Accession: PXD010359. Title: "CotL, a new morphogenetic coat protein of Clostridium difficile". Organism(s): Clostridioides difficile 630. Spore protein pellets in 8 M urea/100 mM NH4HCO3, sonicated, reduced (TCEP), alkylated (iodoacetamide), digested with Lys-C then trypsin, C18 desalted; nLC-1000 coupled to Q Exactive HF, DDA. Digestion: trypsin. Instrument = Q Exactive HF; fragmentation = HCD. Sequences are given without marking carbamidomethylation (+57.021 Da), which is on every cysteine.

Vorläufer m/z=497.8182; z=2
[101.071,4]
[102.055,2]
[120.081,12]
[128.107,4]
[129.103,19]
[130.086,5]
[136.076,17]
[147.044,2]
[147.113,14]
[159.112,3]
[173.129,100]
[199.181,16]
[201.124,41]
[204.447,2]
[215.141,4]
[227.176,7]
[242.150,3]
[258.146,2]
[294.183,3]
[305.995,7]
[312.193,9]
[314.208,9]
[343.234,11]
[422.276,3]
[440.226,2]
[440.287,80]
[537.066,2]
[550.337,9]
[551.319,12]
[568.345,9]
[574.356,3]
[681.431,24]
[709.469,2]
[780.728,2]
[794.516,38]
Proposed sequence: SLLLQPPVK, probability 99%
Share of listed intensity explained: 83%
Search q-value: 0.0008
Protein match: S1 RNA-binding domain-containing protein (CD630_01450, Q18CN4)
Taxon: Clostridioides difficile
Peak assignments: [(101.071, "Q immonium"), (129.103, "y(1)-H2O"), (130.086, "y(1)-NH3"), (147.113, "y(1)"), (173.129, "a(2)"), (199.181, "internal-LL-CO"), (201.124, "b(2)"), (227.176, "internal-LL"), (242.150, "internal-LQ"), (294.183, "internal-PPV"), (314.208, "b(3)"), (343.234, "y(3)"), (422.276, "y(4)-H2O"), (440.287, "y(4)"), (551.319, "y(5)-NH3"), (568.345, "y(5)"), (681.431, "y(6)"), (794.516, "y(7)")]